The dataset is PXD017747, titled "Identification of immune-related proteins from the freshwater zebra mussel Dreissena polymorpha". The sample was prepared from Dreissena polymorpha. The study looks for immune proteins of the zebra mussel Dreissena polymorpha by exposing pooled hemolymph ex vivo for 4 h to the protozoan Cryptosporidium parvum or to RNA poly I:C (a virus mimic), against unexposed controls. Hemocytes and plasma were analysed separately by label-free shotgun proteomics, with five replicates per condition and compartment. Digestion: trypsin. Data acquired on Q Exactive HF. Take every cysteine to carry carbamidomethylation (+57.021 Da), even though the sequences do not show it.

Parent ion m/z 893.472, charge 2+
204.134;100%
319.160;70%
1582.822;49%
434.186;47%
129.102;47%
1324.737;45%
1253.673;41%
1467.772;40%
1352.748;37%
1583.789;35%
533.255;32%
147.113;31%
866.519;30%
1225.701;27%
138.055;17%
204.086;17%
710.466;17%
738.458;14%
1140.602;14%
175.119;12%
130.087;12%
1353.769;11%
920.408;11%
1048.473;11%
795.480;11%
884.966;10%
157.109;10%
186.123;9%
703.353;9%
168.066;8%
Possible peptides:
- RILGGQLGAGCGLVDN(+0.98)GK - 0.99
Modifications: deamidation on N16
Chemical formula: C74H128N24O25S
Monoisotopic mass: 1784.9203 Da
Bonds covered: 10 of 17
Protein match: Reelin (DPMN_131701, A0A9D4FR46)
Ion assignments: 129.102: y1-H2O, 130.087: y1-NH3, 147.113: y1, 186.123: y2-H2O, 204.134: y2, 319.160: y3, 434.186: y4, 533.255: y5, 703.353: y7, 710.466: a7, 738.458: b7, 795.480: b8, 866.519: b9, 920.408: y9, 1048.473: y11, 1140.602: b12, 1253.673: b13, 1352.748: b14, 1467.772: b15